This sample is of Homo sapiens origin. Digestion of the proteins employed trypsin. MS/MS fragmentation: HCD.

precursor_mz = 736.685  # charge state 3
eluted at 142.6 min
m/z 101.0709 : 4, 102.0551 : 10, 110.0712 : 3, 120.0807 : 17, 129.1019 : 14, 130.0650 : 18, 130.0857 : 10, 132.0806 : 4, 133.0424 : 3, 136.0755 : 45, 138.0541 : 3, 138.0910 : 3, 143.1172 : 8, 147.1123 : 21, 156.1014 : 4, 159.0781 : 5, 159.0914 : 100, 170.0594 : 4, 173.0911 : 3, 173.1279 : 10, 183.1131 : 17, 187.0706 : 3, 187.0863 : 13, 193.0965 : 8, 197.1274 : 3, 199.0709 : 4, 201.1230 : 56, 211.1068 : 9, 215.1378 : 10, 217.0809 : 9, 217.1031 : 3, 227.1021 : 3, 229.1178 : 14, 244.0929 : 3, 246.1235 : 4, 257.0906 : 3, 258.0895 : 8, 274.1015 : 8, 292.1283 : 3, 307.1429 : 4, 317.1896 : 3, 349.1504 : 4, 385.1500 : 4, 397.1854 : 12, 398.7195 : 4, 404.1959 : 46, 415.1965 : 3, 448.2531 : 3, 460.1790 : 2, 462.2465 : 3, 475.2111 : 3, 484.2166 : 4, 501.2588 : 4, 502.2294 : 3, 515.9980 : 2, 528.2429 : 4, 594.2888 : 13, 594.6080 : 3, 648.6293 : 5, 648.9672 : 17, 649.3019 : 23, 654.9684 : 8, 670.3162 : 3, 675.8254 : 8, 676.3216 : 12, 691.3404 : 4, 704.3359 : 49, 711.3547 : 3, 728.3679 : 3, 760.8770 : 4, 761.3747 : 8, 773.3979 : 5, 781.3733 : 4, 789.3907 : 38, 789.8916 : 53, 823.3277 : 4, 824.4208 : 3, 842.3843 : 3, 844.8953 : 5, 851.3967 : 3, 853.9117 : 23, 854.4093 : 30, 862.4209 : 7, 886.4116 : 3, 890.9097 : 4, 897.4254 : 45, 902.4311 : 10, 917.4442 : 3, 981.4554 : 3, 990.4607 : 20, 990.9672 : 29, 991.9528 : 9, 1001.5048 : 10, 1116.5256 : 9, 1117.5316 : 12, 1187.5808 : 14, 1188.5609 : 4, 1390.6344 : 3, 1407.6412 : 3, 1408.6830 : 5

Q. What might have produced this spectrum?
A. EVWSEGLGYADVENRVPC[+57.0215]K - confident

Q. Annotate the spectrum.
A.
102.06  a1
129.10  y1-18
130.09  y1-17
133.04  C(cam) immonium
136.08  Y immonium
147.11  y1
159.09  W immonium
187.07  internal EG
197.13  internal VP
199.07  internal SE-18
201.12  a2
211.11  b2-18
217.08  internal SE
229.12  b2
244.09  internal EN
258.09  internal PC[+57.0215]
274.10  internal SEG
292.13  internal GYA
307.14  y2
397.19  b3-18
404.20  y3
415.20  b3
460.18  internal WSEG
484.22  b4-18
501.26  y8(2+)
502.23  b4
594.29  y10(2+)
675.83  y11(2+)
676.32  y11(2+) isotope
704.34  y12(2+)
760.88  y13(2+)
773.40  y6
789.39  y14(2+)
789.89  y14(2+) isotope
853.91  y15(2+)
854.41  y15(2+) isotope
897.43  y16(2+)
981.46  y17-18(2+)
990.46  y17(2+)
990.97  y17(2+) isotope
1001.50  y8
1187.58  y10
1390.63  y12-17

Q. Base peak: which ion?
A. Assignment for m/z 159.0914: W immonium, i.e. the immonium ion of tryptophan.